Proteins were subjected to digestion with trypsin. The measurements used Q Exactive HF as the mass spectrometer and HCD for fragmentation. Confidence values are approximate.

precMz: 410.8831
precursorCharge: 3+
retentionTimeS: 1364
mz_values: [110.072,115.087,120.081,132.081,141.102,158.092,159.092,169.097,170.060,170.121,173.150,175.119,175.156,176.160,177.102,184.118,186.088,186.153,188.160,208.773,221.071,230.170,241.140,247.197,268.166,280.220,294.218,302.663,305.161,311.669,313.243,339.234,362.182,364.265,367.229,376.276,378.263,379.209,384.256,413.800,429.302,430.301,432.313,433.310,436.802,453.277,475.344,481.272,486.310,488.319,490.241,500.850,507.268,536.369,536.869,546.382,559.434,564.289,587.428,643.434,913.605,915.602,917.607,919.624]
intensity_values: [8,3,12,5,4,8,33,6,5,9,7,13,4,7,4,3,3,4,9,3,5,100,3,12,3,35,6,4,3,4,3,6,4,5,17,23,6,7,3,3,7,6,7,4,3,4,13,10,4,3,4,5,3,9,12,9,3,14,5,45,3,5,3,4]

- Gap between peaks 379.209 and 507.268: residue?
  The gap is 128.059, which matches glutamine (Q), residue mass 128.059.

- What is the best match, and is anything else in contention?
  [+229.1629]-HNWGQGFR
Est. probability: 99%

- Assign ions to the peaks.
  110.072: H immonium, 120.081: F immonium, 158.092: y1-NH3, 159.092: W immonium, 175.119: y1, 184.118: b1^2, 230.170: intact tag, 241.140: b2^2, 305.161: y2-NH3, 339.234: a1, 362.182: y3-NH3, 367.229: b1, 379.209: y3, 453.277: a2, 481.272: b2, 490.241: y4-NH3, 507.268: y4, 564.289: y5

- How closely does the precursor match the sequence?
  That is an error of +1.5 ppm, since the calculated m/z is 410.8825.

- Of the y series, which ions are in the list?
  y1, y3, y4 and y5.